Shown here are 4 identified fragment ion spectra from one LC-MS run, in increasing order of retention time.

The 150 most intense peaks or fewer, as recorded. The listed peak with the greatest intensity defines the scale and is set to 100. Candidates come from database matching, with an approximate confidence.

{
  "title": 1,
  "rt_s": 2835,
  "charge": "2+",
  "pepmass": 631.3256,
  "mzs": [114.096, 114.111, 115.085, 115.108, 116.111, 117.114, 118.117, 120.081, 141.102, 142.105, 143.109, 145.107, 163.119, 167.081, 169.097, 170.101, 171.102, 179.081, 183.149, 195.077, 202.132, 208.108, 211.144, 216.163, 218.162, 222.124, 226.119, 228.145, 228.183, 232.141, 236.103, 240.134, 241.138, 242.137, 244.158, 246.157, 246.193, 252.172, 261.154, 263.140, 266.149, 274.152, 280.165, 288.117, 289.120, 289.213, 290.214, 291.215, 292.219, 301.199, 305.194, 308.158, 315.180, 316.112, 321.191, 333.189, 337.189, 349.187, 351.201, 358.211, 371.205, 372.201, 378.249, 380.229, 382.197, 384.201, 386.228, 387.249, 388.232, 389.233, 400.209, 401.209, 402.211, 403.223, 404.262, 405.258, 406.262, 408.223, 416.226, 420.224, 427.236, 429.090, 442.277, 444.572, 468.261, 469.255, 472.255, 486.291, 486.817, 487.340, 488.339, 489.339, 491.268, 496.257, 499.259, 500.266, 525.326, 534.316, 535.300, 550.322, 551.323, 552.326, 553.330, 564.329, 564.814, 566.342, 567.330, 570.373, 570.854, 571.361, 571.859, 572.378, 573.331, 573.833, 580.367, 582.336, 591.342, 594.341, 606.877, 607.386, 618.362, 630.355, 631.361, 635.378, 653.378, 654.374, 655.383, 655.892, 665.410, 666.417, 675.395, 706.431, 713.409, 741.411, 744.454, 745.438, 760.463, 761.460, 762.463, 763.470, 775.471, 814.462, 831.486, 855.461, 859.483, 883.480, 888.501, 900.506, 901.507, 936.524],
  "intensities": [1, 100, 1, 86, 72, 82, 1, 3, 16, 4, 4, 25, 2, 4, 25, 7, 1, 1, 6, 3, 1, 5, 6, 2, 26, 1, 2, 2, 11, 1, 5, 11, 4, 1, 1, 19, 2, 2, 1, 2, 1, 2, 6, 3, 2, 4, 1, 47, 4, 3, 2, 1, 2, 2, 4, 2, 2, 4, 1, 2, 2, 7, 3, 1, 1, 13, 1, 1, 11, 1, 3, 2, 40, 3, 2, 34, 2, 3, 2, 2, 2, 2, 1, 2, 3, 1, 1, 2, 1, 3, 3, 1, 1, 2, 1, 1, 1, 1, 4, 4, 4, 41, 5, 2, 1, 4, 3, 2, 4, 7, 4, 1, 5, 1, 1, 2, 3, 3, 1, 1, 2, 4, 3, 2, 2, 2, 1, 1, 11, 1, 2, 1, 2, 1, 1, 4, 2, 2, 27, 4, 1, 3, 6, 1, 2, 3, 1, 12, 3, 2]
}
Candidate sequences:
  [iTRAQ4plex]-TSS[Phospho]PLFNK[iTRAQ4plex] - 99%
Chemical formula: C48[13C]6H89N12[15N]2O18P
Mass error: +0.6 ppm
Cleavages seen: 7 of 7
Taxon: Homo sapiens
Observed mass: 1260.637 Da
Ions assigned: 114.111 [reporter]; 115.108 [reporter]; 116.111 [reporter]; 117.114 [reporter]; 118.117 [reporter isotope]; 120.081 [imm. F]; 183.149 [int. PL-CO]; 211.144 [int. PL]; 218.162 [a1]; 246.157 [b1]; 291.215 [y1]; 292.219 [y1 isotope]; 305.194 [a2]; 315.180 [b2-H2O]; 333.189 [b2]; 358.211 [int. PLF]; 387.249 [y2-H2O]; 388.232 [y2-NH3]; 389.233 [y2-NH3 isotope]; 402.211 [b3-H3PO4]; 405.258 [y2]; 406.262 [y2 isotope]; 472.255 [int. PLFN]; 499.259 [b4-H3PO4]; 534.316 [y3-H2O]; 535.300 [y3-NH3]; 552.326 [y3]; 553.330 [y3 isotope]; 582.336 [prec-H3PO4^2]; 665.410 [y4]; 666.417 [y4 isotope]; 745.438 [y5-NH3]; 762.463 [y5]; 763.470 [y5 isotope]; 831.486 [y6-H3PO4]

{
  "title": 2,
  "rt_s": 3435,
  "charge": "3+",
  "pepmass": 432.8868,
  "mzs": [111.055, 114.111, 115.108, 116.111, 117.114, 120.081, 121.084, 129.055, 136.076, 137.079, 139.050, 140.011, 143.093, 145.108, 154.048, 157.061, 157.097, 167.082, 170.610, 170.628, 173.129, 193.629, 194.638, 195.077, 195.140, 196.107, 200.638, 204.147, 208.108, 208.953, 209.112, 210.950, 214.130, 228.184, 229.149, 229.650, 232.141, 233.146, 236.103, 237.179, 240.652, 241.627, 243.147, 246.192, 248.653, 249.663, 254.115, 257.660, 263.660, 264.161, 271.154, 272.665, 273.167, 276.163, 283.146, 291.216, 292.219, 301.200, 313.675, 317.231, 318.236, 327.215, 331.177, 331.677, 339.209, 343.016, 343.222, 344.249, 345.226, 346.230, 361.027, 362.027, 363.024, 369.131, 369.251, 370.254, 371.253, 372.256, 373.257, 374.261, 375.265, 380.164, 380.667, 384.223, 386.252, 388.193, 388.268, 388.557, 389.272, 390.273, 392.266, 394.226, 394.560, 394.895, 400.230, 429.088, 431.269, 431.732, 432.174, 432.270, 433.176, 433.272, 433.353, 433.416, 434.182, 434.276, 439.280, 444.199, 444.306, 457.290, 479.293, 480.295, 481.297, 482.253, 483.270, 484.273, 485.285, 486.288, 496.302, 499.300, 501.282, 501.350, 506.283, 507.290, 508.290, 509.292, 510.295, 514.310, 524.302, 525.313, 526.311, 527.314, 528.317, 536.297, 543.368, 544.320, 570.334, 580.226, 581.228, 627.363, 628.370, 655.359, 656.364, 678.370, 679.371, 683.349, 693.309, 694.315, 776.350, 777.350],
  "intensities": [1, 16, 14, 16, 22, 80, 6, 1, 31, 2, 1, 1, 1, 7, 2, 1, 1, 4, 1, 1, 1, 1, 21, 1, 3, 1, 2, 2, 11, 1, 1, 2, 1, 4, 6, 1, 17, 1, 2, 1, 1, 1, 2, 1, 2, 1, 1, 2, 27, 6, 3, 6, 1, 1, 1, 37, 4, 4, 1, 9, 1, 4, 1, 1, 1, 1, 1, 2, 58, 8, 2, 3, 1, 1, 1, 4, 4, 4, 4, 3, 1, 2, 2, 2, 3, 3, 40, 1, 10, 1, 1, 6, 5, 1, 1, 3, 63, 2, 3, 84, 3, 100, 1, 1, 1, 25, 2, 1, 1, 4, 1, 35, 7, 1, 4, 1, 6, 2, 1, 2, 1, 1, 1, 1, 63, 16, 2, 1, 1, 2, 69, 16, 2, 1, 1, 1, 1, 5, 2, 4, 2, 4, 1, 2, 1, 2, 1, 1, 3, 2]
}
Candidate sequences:
  [iTRAQ4plex]-SIYFSS[Phospho]PK[iTRAQ4plex] - 95%
Chemical formula: C52[13C]6H90N11[15N]2O18P
Mass error: -1.6 ppm
Cleavages seen: 6 of 7
Taxon: Homo sapiens
Observed mass: 1295.639 Da
Ions assigned: 114.111 [reporter]; 115.108 [reporter]; 116.111 [reporter]; 117.114 [reporter]; 120.081 [imm. F]; 121.084 [imm. F isotope]; 136.076 [imm. Y]; 137.079 [imm. Y isotope]; 145.108 [cleaved tag]; 194.638 [y2^2]; 195.140 [y2^2 isotope]; 204.147 [a1]; 229.149 [y3-H3PO4^2]; 229.650 [y3-H3PO4^2 isotope]; 232.141 [b1]; 233.146 [b1 isotope]; 272.665 [y4-H3PO4^2]; 273.167 [y4-H3PO4^2 isotope]; 291.216 [y1]; 292.219 [y1 isotope]; 317.231 [a2]; 318.236 [a2 isotope]; 327.215 [b2-H2O]; 345.226 [b2]; 346.230 [b2 isotope]; 388.268 [y2]; 389.272 [y2 isotope]; 390.273 [y2 2nd isotope]; 400.230 [prec-H3PO4^3]; 457.290 [y3-H3PO4]; 480.295 [a3]; 481.297 [a3 isotope]; 508.290 [b3]; 509.292 [b3 isotope]; 510.295 [b3 2nd isotope]; 544.320 [y4-H3PO4]; 627.363 [a4]; 628.370 [a4 isotope]; 655.359 [b4]; 656.364 [b4 isotope]

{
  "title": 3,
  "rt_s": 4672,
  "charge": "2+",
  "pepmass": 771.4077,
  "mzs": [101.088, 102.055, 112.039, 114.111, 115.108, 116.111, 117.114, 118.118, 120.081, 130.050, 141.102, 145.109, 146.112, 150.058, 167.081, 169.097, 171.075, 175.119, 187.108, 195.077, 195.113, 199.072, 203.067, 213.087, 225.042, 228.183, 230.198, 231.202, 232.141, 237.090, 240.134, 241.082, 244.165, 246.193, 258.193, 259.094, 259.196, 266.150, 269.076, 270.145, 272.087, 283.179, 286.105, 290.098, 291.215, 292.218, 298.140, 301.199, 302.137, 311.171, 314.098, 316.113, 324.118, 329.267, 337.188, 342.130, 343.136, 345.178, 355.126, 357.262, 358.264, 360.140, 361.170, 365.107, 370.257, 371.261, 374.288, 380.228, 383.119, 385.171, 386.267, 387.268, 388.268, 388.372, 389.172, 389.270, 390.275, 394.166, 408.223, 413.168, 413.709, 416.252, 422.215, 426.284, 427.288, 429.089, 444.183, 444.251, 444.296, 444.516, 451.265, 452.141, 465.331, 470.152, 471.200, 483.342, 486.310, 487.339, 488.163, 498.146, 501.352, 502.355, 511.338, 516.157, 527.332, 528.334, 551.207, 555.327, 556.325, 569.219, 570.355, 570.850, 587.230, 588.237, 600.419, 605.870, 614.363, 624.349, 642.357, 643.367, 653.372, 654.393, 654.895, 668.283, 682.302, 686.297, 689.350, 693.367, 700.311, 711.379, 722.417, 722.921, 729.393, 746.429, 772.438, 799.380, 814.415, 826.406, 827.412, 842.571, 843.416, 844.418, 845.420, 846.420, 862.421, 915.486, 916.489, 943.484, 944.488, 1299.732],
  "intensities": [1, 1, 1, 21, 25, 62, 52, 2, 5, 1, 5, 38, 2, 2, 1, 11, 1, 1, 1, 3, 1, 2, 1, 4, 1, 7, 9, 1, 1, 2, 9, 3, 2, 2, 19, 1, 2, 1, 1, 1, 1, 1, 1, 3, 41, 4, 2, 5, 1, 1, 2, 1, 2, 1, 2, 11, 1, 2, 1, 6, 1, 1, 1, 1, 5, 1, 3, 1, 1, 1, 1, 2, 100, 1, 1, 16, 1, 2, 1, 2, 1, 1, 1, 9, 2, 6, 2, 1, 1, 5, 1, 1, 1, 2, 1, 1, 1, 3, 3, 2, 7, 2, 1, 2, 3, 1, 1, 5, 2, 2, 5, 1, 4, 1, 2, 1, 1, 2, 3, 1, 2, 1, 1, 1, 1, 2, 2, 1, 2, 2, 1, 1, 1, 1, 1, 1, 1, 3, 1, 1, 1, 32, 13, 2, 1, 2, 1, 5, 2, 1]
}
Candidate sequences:
  [iTRAQ4plex]-LVS[Phospho]ESSDVLPK[iTRAQ4plex] - 90%
  [iTRAQ4plex]-LVSES[Phospho]SDVLPK[iTRAQ4plex] - 5%
Chemical formula: C59[13C]6H113N14[15N]2O24P
Mass error: +1.0 ppm
Cleavages seen: 6 of 10
Taxon: Homo sapiens
Observed mass: 1540.801 Da
Ions assigned (top candidate): 102.055 [imm. E]; 114.111 [reporter]; 115.108 [reporter]; 116.111 [reporter]; 117.114 [reporter]; 118.118 [reporter isotope]; 145.109 [cleaved tag]; 146.112 [cleaved tag isotope]; 203.067 [int. SD]; 230.198 [a1]; 231.202 [a1 isotope]; 258.193 [b1]; 259.196 [b1 isotope]; 272.087 [int. SSD-H2O]; 290.098 [int. SSD]; 291.215 [y1]; 292.218 [y1 isotope]; 302.137 [int. SDV]; 329.267 [a2]; 357.262 [b2]; 358.264 [b2 isotope]; 370.257 [y2-H2O]; 371.261 [y2-H2O isotope]; 388.268 [y2]; 389.270 [y2 isotope]; 390.275 [y2 2nd isotope]; 426.284 [b3-H3PO4]; 427.288 [b3-H3PO4 isotope]; 483.342 [y3-H2O]; 501.352 [y3]; 502.355 [y3 isotope]; 555.327 [b4-H3PO4]; 556.325 [b4-H3PO4 isotope]; 600.419 [y4]; 642.357 [b5-H3PO4]; 722.417 [prec-H3PO4^2]; 722.921 [prec-H3PO4^2 isotope]; 729.393 [b6-H3PO4]; 844.418 [b7-H3PO4]; 845.420 [b7-H3PO4 isotope]; 846.420 [b7-H3PO4 2nd isotope]; 943.484 [b8-H3PO4]; 944.488 [b8-H3PO4 isotope]

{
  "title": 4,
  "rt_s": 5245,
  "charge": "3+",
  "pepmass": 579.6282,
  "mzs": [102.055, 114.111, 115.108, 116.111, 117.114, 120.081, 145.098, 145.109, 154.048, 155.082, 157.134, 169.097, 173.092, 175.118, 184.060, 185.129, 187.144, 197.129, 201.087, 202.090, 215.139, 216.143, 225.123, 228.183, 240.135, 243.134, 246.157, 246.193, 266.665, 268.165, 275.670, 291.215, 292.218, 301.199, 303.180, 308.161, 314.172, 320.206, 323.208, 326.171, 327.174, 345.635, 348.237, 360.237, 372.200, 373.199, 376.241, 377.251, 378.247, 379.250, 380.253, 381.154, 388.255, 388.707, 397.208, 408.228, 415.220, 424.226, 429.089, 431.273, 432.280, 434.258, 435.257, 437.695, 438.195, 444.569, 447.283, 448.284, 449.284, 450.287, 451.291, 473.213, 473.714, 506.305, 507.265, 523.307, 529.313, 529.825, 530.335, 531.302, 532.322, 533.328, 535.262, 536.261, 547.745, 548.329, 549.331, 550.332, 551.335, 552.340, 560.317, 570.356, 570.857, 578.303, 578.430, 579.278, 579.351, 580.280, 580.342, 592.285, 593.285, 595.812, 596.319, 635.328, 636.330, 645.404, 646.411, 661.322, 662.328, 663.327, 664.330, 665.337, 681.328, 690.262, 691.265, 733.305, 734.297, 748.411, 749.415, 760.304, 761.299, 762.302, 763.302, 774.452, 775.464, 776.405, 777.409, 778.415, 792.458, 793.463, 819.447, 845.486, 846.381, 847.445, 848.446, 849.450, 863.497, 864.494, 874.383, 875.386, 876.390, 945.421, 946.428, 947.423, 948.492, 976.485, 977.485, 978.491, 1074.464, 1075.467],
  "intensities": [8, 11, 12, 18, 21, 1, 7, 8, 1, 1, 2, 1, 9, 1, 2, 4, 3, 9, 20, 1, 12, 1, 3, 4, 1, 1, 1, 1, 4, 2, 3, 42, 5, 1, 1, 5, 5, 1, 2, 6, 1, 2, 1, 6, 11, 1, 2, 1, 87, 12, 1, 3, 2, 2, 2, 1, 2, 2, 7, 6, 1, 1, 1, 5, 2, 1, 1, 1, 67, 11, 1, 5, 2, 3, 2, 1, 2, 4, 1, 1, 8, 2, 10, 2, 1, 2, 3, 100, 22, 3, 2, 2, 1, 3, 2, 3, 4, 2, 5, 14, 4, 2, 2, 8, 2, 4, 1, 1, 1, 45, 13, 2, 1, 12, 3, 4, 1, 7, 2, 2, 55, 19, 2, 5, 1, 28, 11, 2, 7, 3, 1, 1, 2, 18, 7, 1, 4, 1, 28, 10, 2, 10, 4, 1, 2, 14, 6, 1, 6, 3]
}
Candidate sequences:
  [iTRAQ4plex]-TGS[Phospho]YGALAEITASK[iTRAQ4plex] - 99%
Chemical formula: C67[13C]6H122N17[15N]2O27P
Mass error: -0.5 ppm
Cleavages seen: 11 of 13
Taxon: Homo sapiens
Observed mass: 1735.863 Da
Ions assigned: 102.055 [imm. E]; 114.111 [reporter]; 115.108 [reporter]; 116.111 [reporter]; 117.114 [reporter]; 145.098 [int. TA-CO]; 145.109 [cleaved tag]; 155.082 [int. TA-H2O]; 157.134 [int. AL-CO]; 173.092 [int. TA]; 185.129 [int. AL]; 187.144 [int. IT-CO]; 197.129 [int. IT-H2O]; 201.087 [int. AE]; 202.090 [int. AE isotope]; 215.139 [int. IT]; 216.143 [int. IT isotope]; 225.123 [int. EI-H2O]; 243.134 [int. EI]; 246.157 [b1]; 266.665 [y4-H2O^2]; 275.670 [y4^2]; 291.215 [y1]; 292.218 [y1 isotope]; 303.180 [b2]; 314.172 [int. LAE]; 323.208 [y5-H2O^2]; 360.237 [y2-H2O]; 372.200 [b3-H3PO4]; 378.247 [y2]; 379.250 [y2 isotope]; 380.253 [y2 2nd isotope]; 415.220 [int. AEIT]; 431.273 [y3-H2O]; 432.280 [y3-H2O isotope]; 449.284 [y3]; 450.287 [y3 isotope]; 451.291 [y3 2nd isotope]; 532.322 [y4-H2O]; 533.328 [y4-H2O isotope]; 535.262 [b4-H3PO4]; 536.261 [b4-H3PO4 isotope]; 550.332 [y4]; 551.335 [y4 isotope]; 552.340 [y4 2nd isotope]; 592.285 [b5-H3PO4]; 593.285 [b5-H3PO4 isotope]; 645.404 [y5-H2O]; 646.411 [y5-H2O isotope]; 663.327 [b6-H3PO4]; 664.330 [b6-H3PO4 isotope]; 665.337 [b6-H3PO4 2nd isotope]; 690.262 [b5]; 691.265 [b5 isotope]; 733.305 [a6]; 761.299 [b6]; 762.302 [b6 isotope]; 763.302 [b6 2nd isotope]; 774.452 [y6-H2O]; 776.405 [b7-H3PO4]; 777.409 [b7-H3PO4 isotope]; 778.415 [b7-H3PO4 2nd isotope]; 792.458 [y6]; 793.463 [y6 isotope]; 845.486 [y7-H2O]; 847.445 [b8-H3PO4]; 848.446 [b8-H3PO4 isotope]; 849.450 [b8-H3PO4 2nd isotope]; 863.497 [y7]; 864.494 [y7 isotope]; 874.383 [b7]; 875.386 [b7 isotope]; 876.390 [b7 2nd isotope]; 945.421 [b8]; 946.428 [b8 isotope]; 976.485 [b9-H3PO4]; 977.485 [b9-H3PO4 isotope]; 978.491 [b9-H3PO4 2nd isotope]; 1074.464 [b9]; 1075.467 [b9 isotope]

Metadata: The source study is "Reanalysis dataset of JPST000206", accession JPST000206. Sample species: Homo sapiens. Recorded for this sample: strain: HCT116; material: cells; extract: IMAC phosphopeptide enrichment; itraq mix: metastatic clone (116, 117) and non-metastatic parent clone (114, 115). Digestion enzyme: trypsin. Which instrument? LTQ Orbitrap Velos.